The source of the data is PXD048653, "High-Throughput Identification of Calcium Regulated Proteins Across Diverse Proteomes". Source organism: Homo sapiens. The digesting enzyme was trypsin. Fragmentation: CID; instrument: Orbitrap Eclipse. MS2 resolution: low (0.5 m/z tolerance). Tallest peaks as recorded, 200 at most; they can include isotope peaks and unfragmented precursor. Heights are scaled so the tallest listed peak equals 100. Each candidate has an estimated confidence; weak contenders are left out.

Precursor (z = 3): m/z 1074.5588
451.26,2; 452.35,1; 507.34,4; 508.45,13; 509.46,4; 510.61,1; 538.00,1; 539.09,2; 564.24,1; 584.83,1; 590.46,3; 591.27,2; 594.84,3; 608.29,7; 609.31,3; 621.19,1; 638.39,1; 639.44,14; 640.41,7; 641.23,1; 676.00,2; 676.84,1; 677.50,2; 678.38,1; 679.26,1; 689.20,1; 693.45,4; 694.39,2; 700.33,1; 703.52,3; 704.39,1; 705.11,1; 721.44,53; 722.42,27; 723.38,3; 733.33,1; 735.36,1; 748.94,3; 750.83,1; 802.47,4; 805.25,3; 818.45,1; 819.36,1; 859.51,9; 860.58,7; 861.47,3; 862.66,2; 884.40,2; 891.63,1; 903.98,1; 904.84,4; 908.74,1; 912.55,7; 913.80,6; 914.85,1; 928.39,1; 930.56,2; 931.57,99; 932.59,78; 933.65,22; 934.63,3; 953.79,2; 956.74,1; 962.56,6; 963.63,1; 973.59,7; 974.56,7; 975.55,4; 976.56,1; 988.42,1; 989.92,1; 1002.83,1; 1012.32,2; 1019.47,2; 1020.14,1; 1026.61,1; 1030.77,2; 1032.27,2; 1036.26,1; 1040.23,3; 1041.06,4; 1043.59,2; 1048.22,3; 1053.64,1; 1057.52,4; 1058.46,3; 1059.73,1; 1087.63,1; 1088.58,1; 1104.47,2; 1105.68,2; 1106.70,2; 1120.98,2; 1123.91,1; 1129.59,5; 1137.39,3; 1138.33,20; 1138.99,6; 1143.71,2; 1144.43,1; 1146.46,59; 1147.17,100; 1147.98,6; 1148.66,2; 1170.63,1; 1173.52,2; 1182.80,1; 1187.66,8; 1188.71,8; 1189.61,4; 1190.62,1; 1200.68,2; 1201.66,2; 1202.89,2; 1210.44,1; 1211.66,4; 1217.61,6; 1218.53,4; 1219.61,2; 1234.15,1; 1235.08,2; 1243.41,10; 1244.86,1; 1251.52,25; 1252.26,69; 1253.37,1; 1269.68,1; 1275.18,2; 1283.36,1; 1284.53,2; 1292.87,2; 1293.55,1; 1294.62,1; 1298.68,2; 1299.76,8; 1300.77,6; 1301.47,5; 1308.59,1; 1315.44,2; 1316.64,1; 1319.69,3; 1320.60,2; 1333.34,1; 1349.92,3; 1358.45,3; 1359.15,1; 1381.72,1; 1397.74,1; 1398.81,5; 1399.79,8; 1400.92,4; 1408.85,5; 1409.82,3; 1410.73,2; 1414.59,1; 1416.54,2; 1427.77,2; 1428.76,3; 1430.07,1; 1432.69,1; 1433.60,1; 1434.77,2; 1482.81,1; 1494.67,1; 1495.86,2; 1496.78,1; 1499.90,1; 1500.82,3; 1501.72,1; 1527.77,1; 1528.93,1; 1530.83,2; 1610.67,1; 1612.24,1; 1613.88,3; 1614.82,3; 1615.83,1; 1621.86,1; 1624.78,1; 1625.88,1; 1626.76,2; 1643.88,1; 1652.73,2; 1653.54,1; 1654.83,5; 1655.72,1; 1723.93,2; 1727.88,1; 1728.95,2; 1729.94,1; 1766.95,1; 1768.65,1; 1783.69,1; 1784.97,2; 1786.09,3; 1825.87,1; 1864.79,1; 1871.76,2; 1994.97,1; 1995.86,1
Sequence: (+304.21)-SDTIPIPN(+0.98)GVVTNNSGYITNGYMGK(+304.21) [0.90]
Mods: a TMTpro tag on the N-terminus, deamidation on N8 and a TMTpro tag on K25 | Elemental formula: C129[13C]14H227N31[15N]4O46S | Error: -0.8 ppm | Cleavages seen: 15 of 24 | Taxon: Homo sapiens
Fragment matches: 507.34 -> b2; 508.45 -> y2; 509.46 -> y2+i; 608.29 -> b3; 609.31 -> b3+i; 639.44 -> y3; 640.41 -> y3+i; 693.45 -> a4; 703.52 -> b4-H2O; 704.39 -> b4-H2O+i; 721.44 -> b4; 722.42 -> b4+i; 802.47 -> y4; 859.51 -> y5; 912.55 -> y14(2+); 931.57 -> b6; 973.59 -> y6; 1040.23 -> y17(2+); 1146.46 -> y19(2+); 1187.66 -> y8; 1200.68 -> b9; 1201.66 -> b9+i; 1251.52 -> y21(2+); 1299.76 -> b10; 1300.77 -> b10+i; 1398.81 -> b11; 1613.88 -> b13; 1614.82 -> b13+i